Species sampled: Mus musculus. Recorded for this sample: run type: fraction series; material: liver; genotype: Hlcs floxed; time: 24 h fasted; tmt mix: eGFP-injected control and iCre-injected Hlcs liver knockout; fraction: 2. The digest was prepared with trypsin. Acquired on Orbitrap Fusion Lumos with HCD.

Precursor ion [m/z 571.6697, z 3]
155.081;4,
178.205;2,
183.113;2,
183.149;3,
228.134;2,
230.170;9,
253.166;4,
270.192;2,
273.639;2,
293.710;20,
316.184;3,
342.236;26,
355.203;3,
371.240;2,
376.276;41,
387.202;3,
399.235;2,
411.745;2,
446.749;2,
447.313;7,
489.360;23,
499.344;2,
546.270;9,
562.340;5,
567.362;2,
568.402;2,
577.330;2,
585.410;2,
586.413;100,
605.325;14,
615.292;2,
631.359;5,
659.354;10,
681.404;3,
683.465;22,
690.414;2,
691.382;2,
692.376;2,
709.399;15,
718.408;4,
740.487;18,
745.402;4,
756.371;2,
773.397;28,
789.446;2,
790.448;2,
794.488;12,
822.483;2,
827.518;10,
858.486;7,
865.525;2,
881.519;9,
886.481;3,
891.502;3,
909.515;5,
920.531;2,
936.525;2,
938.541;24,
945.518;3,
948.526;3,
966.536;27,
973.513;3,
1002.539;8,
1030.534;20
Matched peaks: GP internal 155.081; LN internal 228.134; whole tag 230.170; b2-NH3 253.166; b2 270.192; b4++ 273.639; y3++ 293.710; y4++ 342.236; a3 371.240; y1 376.276; b6++ 387.202; b3 399.235; y2 489.360; b4 546.270; y3-H2O 568.402; y3 586.413; a5 631.359; b5 659.354; y4 683.465; b6-CH4SO 709.399; y5 740.487; a6 745.402; b6-NH3 756.371; b6 773.397; b7-CH4SO 822.483; y6 827.518; a7 858.486; b7 886.481; b8-CH4SO 909.515; a8 945.518; b9-CH4SO 966.536; b8 973.513; a9 1002.539; b9 1030.534
Likeliest peptide: LREM(ox)LNISGPPLK(tmt)
Confidence in the match: very strong
Modifications: oxidation on M4 and a TMT 6/10/11-plex tag on K13 | Elemental formula: C73[13C]4H134N19[15N]O21S | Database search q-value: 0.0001 | Taxon: Mus musculus | Order taken from the database: L1-R2